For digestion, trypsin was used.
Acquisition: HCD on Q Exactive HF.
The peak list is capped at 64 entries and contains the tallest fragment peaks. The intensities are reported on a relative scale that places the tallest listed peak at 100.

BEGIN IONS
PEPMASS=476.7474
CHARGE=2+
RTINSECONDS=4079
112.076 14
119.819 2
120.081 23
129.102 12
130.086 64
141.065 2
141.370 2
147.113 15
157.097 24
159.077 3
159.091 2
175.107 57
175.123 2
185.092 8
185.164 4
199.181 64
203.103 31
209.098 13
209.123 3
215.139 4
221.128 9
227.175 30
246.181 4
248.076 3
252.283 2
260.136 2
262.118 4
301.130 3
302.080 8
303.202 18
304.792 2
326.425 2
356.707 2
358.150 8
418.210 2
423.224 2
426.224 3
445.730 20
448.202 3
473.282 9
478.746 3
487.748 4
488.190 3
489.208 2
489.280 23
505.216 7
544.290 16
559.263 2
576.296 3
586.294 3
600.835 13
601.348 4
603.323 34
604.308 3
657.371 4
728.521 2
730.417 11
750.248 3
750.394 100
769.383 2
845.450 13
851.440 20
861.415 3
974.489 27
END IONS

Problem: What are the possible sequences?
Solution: TTFNWGVK
Conf.: near certain
Other possibilities: none close

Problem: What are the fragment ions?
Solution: 120.081 -> immonium F, 129.102 -> y1-18, 130.086 -> y1-17, 147.113 -> y1, 157.097 -> int GV, 159.091 -> immonium W, 175.107 -> a2, 185.092 -> b2-18, 203.103 -> b2, 246.181 -> y2, 262.118 -> int FN, 301.130 -> int NW, 303.202 -> y3, 358.150 -> int NWG, 426.224 -> y7^2, 489.280 -> y4, 505.216 -> int FNWG, 586.294 -> y5-17, 603.323 -> y5, 750.394 -> y6, 851.440 -> y7
Likely also present: ILIIEDEKNLAR (3+, m/z 476.28): 227.175 -> b2, 473.282 -> y4, 730.417 -> y6, 845.450 -> y7, 974.489 -> y8